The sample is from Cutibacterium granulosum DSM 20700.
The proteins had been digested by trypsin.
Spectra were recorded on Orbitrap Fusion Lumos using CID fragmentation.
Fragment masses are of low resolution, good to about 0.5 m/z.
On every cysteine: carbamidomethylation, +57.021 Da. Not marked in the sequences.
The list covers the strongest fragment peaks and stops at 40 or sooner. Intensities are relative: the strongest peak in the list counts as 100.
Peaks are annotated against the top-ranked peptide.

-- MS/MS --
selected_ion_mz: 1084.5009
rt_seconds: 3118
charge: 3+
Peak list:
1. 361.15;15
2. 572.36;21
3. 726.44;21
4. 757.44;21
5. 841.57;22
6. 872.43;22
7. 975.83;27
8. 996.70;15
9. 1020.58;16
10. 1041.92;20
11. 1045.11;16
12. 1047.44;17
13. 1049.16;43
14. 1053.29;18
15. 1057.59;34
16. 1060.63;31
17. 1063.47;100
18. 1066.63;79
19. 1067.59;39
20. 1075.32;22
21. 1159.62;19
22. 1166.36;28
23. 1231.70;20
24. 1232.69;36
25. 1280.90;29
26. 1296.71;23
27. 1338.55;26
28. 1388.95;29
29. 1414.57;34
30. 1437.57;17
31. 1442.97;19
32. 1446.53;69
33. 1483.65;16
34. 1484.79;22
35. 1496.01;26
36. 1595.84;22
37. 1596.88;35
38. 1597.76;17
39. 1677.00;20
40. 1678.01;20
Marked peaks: y9 1060.63, y10 +V 1159.62, y11 +H 1296.71, y17^2 975.83, y18^2 +F 1049.16, y20^2 +YA 1166.36, y22^2 +TQ 1280.90, y23^2 +D 1338.55, y24^2 +T 1388.95, y25^2 +D 1446.53, y26^2 +V 1496.01, b3 +M(ox)NV 361.15, b18^2 1047.44
Assignment: M(ox)NVDTDTQYAFSRPVVDHVM(ox)TNYSGMLK
Match confidence: low
Other possibilities: M(ox)NVDTDTQYAFSRPVVDHVMTNYSGM(ox)LK, low
The doubt is over which residue is modified.